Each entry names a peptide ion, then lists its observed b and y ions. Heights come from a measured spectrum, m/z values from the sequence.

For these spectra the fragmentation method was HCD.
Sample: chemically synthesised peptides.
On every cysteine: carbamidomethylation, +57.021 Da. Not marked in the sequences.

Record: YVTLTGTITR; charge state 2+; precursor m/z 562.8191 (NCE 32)
peak 175.119 14 [y1+]
peak 263.139 25 [b2+]
peak 364.187 11 [b3+]
peak 431.753 3 [y8++]
peak 490.298 3 [y4+]
peak 547.320 29 [y5+]
peak 648.367 53 [y6+]
peak 761.452 26 [y7+]
peak 862.499 100 [y8+]
peak 961.568 7 [y9+]

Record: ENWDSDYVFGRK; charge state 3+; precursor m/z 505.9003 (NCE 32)
peak 147.113 4 [y1+]
peak 180.621 1 [y3++]
peak 244.093 7 [b2+]
peak 254.156 13 [y4++]
peak 303.214 1 [y2+]
peak 303.690 5 [y5++]
peak 360.235 27 [y3+]
peak 385.221 20 [y6++]
peak 430.172 1 [b3+]
peak 442.735 9 [y7++]
peak 486.251 39 [y8++]
peak 507.304 100 [y4+]
peak 543.764 41 [y9++]
peak 545.199 1 [b4+]
peak 606.372 38 [y5+]
peak 636.804 17 [y10++]
peak 693.826 2 [y11++]
peak 747.258 2 [b6+]
peak 769.436 20 [y6+]
peak 884.462 7 [y7+]
peak 910.321 1 [b7+]
peak 971.495 11 [y8+]
peak 1086.521 8 [y9+]

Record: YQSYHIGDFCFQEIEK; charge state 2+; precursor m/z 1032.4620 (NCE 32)
peak 147.113 35 [y1+]
peak 276.155 33 [y2+]
peak 292.129 44 [b2+]
peak 379.161 24 [b3+]
peak 389.239 29 [y3+]
peak 518.282 21 [y4+]
peak 679.283 54 [b5+]
peak 792.367 38 [b6+]
peak 964.416 27 [b8+]
peak 1100.508 27 [y8+]
peak 1215.535 21 [y9+]
peak 1271.515 20 [b10+]
peak 1272.557 100 [y10+]
peak 1385.641 36 [y11+]
peak 1418.583 24 [b11+]
peak 1522.699 29 [y12+]
peak 1675.685 23 [b13+]
peak 1788.769 18 [b14+]

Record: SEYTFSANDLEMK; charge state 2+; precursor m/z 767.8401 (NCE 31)
peak 147.113 18 [y1+]
peak 217.082 74 [b2+]
peak 278.153 21 [y2+]
peak 380.145 19 [b3+]
peak 407.196 11 [y3+]
peak 481.193 13 [b4+]
peak 520.280 17 [y4+]
peak 635.307 7 [y5+]
peak 749.350 23 [y6+]
peak 820.387 26 [y7+]
peak 907.419 100 [y8+]
peak 1054.487 91 [y9+]
peak 1155.535 50 [y10+]
peak 1318.598 27 [y11+]

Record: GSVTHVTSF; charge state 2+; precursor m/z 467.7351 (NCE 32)
peak 145.061 14 [b2+]
peak 166.086 100 [y1+]
peak 253.118 45 [y2+]
peak 345.177 3 [b4+]
peak 354.166 2 [y3+]
peak 395.708 1 [y7++]
peak 439.224 7 [y8++]
peak 482.236 20 [b5+]
peak 581.304 31 [b6+]
peak 590.293 6 [y5+]
peak 682.352 17 [b7+]
peak 691.341 14 [y6+]
peak 769.384 11 [b8+]
peak 790.409 6 [y7+]

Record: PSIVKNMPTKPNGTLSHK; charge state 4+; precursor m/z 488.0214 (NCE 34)
peak 147.113 41 [y1+]
peak 185.092 44 [b2+]
peak 284.172 8 [y2+]
peak 298.176 26 [b3+]
peak 320.195 9 [b6++]
peak 371.204 16 [y3+]
peak 393.888 14 [y11+++]
peak 397.245 14 [b4+]
peak 427.230 10 [y8++]
peak 491.277 23 [y9++]
peak 541.801 15 [y10++]
peak 590.328 100 [y11++]
peak 618.008 28 [y17+++]
peak 655.848 18 [y12++]
peak 712.869 18 [y13++]
peak 853.453 66 [y8+]
peak 1082.595 9 [y10+]

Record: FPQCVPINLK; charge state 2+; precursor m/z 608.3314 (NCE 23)
peak 147.113 6 [y1+]
peak 245.128 12 [b2+]
peak 260.197 5 [y2+]
peak 373.187 6 [b3+]
peak 374.240 4 [y3+]
peak 486.271 23 [y8++]
peak 533.218 6 [b4+]
peak 534.797 100 [y9++]
peak 584.377 37 [y5+]
peak 632.286 19 [b5+]
peak 683.445 9 [y6+]
peak 842.423 3 [b7+]
peak 843.476 19 [y7+]
peak 956.466 7 [b8+]
peak 971.534 19 [y8+]
peak 1069.550 6 [b9+]